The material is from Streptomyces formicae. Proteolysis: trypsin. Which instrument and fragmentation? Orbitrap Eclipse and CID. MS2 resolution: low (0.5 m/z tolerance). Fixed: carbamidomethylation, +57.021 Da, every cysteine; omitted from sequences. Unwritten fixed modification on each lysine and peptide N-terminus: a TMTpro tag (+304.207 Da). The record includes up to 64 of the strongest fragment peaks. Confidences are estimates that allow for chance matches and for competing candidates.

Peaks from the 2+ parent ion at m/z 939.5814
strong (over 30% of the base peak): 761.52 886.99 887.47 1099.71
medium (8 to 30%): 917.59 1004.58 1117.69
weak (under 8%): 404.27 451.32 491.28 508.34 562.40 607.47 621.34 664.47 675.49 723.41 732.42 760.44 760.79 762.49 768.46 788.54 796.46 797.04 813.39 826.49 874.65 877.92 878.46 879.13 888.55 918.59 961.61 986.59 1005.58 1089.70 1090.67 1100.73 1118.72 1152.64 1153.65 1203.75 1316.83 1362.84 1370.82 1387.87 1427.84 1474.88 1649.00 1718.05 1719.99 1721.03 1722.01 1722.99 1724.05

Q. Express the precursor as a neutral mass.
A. (m/z − 1.00728) × 2 = 1877.148 Da.

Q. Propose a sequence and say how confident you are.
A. {"VSALLESLPGVGK": 0.99}

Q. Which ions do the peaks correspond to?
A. [(761.52, "y5"), (1099.71, "b8-H2O"), (1117.69, "b8"), (917.59, "b6"), (1004.58, "b7"), (788.54, "b5"), (508.34, "y2"), (1090.67, "y8"), (961.61, "y7"), (675.49, "b4"), (1474.88, "y12"), (1203.75, "y9"), (1100.73, "b8-H2O iso1"), (1005.58, "b7 iso1"), (874.65, "y6"), (762.49, "y5 iso1"), (986.59, "b7-H2O"), (404.27, "b1"), (1316.83, "y10"), (562.40, "b3"), (1118.72, "b8 iso1"), (664.47, "y4"), (451.32, "y1"), (1427.84, "b12"), (607.47, "y3"), (918.59, "b6 iso1")]

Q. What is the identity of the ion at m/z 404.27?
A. m/z 404.27 is labelled b1, which refers to the first residue (V), charge 1+.

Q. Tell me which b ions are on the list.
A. b1, b3, b4, b5, b6, b7, b8 and b12.

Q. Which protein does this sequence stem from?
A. Integration host factor (KY5_1263c, A0A291Q3H5), residues 57 to 69; it is shared, with other genes numbering 1.

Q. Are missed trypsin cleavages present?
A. None were missed.